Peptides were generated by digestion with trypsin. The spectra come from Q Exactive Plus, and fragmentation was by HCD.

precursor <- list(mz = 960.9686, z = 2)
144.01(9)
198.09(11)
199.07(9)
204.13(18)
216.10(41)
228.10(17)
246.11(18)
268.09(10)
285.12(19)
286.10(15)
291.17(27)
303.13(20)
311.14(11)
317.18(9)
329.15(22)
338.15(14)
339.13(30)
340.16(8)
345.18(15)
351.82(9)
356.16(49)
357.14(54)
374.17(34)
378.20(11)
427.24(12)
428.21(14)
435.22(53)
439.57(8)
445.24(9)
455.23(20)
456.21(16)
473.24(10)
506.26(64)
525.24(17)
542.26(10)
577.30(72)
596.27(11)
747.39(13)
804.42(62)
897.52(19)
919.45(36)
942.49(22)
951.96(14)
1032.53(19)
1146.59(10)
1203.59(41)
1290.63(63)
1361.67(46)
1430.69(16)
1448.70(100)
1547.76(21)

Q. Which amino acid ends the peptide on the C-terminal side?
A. K = lysine.

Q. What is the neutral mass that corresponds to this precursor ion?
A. Computed: 1919.923 Da. Method: (m/z − 1.00728) × 2.

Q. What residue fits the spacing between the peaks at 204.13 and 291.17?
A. That is a gap of 87.04, so it matches serine (S) (residue mass 87.03).

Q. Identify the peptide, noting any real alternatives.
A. QSSAVSASGNLN[Deamidated]GGIAAGSSGK, 99%

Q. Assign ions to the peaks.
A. 1448.70 -> y(17)+ | 577.30 -> y(7)+ | 506.26 -> y(6)+ | 1290.63 -> y(15)+ | 804.42 -> y(10)+ | 357.14 -> b(4)-NH3+ | 435.22 -> y(5)+ | 356.16 -> b(4)-H2O+ | 1361.67 -> y(16)+ | 1203.59 -> y(14)+ | 216.10 -> b(2)+ | 919.45 -> y(11)+ | 374.17 -> b(4)+ | 291.17 -> y(3)+ | 1547.76 -> y(18)+ | 303.13 -> b(3)+ | 455.23 -> b(5)-H2O+ | 1032.53 -> y(12)+ | 285.12 -> b(3)-H2O+ | 204.13 -> y(2)+ | 246.11 -> internal-SSA | 228.10 -> internal-SSA-H2O | 456.21 -> b(5)-NH3+ | 1430.69 -> y(17)-H2O+ | 286.10 -> b(3)-NH3+ | 345.18 -> internal-SSAV | 951.96 -> p-H2O++ | 747.39 -> y(9)+ | 378.20 -> y(4)+ | 198.09 -> b(2)-H2O+ | 1146.59 -> y(13)+ | 542.26 -> b(6)-H2O+ | 473.24 -> b(5)+ | 199.07 -> b(2)-NH3+ | 445.24 -> a(5)+

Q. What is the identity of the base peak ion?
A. m/z 1448.70 is y(17)+: the last 17 residues (SASGNLNGGIAAGSSGK), charge 1+.

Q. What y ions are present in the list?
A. y2, y3, y4, y5, y6, y7, y9, y10, y11, y12, y13, y14, y15, y16, y17 and y18.